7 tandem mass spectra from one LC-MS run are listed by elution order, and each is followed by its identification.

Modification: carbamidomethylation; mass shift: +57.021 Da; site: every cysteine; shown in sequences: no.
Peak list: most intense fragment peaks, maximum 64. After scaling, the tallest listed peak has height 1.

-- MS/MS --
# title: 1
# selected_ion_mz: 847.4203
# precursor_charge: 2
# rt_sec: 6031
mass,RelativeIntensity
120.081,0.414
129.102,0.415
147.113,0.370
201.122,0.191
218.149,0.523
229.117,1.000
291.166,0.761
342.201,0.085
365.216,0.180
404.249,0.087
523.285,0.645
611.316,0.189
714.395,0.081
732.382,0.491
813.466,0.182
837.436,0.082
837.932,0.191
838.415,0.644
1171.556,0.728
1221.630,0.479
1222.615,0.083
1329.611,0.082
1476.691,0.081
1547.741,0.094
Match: LRDLETQAEDGTFAK
Match confidence: 90%
Other candidates: none
Mods: none; Chemical formula: C72H116N20O27; Calculated monoisotopic mass: 1692.8319 Da; Share of listed intensity explained: 66%
Marked peaks: y1 147.113; y2 218.149; y3 365.216; y5 523.285; b10 1171.556; b12 1329.611; b13 1476.691; b14 1547.741; y1-18 129.102; y2-17 201.122; prec-18^2+ 838.415; internal DL 229.117; F immonium 120.081

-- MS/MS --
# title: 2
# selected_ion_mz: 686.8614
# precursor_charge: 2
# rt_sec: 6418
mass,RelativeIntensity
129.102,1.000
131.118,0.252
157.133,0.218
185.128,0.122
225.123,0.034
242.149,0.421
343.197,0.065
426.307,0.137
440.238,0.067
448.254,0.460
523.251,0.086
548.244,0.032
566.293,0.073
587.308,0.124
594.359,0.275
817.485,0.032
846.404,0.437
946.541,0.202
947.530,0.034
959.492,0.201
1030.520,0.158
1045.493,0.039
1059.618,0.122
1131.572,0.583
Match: LQTAICVFHQR
Match confidence: 99%
Other candidates: none
Mods: only the fixed ones; Chemical formula: C60H97N19O16S; Calculated monoisotopic mass: 1371.7081 Da; Share of listed intensity explained: 42%
Marked peaks: y3 440.238; y4 587.308; y6 846.404; y7 959.492; y8 1030.520; y9 1131.572; y9^2+ 566.293; b2 242.149; b3 343.197; b2-17 225.123
Probably mixed in: AIKIEAAKVPGFK (2+), giving b2 185.128; b4 426.307; y4 448.254; y9 946.541; y10 1059.618

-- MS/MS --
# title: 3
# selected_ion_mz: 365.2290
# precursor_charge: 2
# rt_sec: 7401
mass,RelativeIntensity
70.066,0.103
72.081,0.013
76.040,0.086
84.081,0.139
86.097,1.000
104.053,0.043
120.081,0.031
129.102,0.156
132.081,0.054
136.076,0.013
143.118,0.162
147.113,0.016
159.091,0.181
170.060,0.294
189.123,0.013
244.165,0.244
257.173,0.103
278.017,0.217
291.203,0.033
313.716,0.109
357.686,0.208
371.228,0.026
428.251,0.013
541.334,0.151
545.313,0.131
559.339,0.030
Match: GLKELLG
Match confidence: 95%
Other candidates: none
Mods: none; Chemical formula: C33H60N8O10; Calculated monoisotopic mass: 728.4432 Da; Share of listed intensity explained: 45%
Marked peaks: y1 76.040; y2 189.123; y5 559.339; b4 428.251; b5 541.334; a2 143.118; internal LKE 371.228; K-17 immonium 84.081; L/I immonium 86.097

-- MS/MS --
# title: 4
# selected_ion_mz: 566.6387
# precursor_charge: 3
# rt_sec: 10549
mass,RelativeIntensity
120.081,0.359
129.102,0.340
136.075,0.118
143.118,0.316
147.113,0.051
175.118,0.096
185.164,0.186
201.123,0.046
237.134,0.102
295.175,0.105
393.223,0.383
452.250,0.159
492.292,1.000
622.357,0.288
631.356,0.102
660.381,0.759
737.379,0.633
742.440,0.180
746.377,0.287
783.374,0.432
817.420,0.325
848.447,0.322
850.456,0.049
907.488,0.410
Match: HVGVVPAMGIDGLSAFK
Match confidence: 99%
Other candidates: none
Mods: none; Chemical formula: C77H124N20O21S; Calculated monoisotopic mass: 1696.8971 Da; Share of listed intensity explained: 71%
Marked peaks: y1 147.113; y4 452.250; y6 622.357; y7 737.379; y8 850.456; y9 907.488; b2 237.134; b4 393.223; b5 492.292; b6^2+ 295.175; b7 660.381; b9 848.447; y1-18 129.102; internal LS 201.123; F immonium 120.081

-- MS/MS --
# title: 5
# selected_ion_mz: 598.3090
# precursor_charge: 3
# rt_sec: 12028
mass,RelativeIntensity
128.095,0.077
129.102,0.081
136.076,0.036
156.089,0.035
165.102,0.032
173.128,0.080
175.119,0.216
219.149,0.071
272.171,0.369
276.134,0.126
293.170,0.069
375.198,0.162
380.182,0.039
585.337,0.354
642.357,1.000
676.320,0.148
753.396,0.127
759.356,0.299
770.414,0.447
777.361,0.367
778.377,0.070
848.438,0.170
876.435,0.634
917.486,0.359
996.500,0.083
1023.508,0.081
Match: RGFWETVFQGPIAER
Match confidence: 99%
Other candidates: none
Mods: none; Chemical formula: C83H121N23O22; Calculated monoisotopic mass: 1791.9057 Da; Share of listed intensity explained: 83%
Marked peaks: y1 175.119; y3 375.198; y5 585.337; y5^2+ 293.170; y6 642.357; y7 770.414; y8 917.486; b5 676.320; b6 777.361; b7 876.435; b8 1023.508; y7-17 753.396; b6-18 759.356; b6-18^2+ 380.182; a7 848.438; internal FQ 276.134

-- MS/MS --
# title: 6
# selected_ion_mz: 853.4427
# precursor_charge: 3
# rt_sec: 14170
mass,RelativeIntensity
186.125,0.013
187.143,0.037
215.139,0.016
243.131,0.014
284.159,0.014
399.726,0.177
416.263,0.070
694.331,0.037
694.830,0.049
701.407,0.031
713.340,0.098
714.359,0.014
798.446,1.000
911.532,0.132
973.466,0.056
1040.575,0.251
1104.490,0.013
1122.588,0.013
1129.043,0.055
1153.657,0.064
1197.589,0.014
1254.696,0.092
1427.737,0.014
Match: SNKEDNTALMSLTIEIPGLDALGR
Match confidence: 90%
Other candidates: none
Mods: none; Chemical formula: C108H184N30O39S; Calculated monoisotopic mass: 2557.3058 Da; Share of listed intensity explained: 88%
Marked peaks: y4 416.263; y8 798.446; y8^2+ 399.726; y9 911.532; y10 1040.575; y11 1153.657; y12 1254.696; b9 973.466; b10 1104.490; b13-18^2+ 694.331; b13-17^2+ 694.830; internal LT-28 187.143; internal LT 215.139

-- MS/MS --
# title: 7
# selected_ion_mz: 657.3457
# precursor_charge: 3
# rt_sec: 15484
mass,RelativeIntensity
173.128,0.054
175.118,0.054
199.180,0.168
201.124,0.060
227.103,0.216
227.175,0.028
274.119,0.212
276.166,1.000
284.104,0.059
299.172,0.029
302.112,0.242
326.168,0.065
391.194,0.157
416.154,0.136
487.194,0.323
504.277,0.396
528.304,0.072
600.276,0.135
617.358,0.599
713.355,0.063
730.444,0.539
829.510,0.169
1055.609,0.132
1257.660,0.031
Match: DWNALISDPEVLLIDTR
Match confidence: 99%
Other candidates: none
Mods: none; Chemical formula: C88H140N22O29; Calculated monoisotopic mass: 1969.0157 Da; Share of listed intensity explained: 100%
Marked peaks: y1 175.118; y2 276.166; y3 391.194; y4 504.277; y5 617.358; y6 730.444; y7 829.510; y9 1055.609; y9^2+ 528.304; y11 1257.660; b2 302.112; b3 416.154; b4 487.194; b5 600.276; b6 713.355; b2-18 284.104; a2 274.119; internal IS-28 173.128; internal LI-28 199.180; internal IS 201.124; internal PE 227.103; internal LI 227.175; internal NAL 299.172; internal PEV 326.168

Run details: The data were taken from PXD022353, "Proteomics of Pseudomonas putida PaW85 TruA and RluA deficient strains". Organism(s): Pseudomonas putida KT2440. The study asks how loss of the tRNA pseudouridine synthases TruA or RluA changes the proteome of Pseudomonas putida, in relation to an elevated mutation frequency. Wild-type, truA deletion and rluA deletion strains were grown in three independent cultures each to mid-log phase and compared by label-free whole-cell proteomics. Sample details: strain: PaW85 (KT2440 isogenic); material: whole cells; genotype: truA deletion; medium: M9 glucose + casamino acids; time: mid-log phase. Digestion was done with trypsin. These spectra were measured on LTQ Orbitrap XL.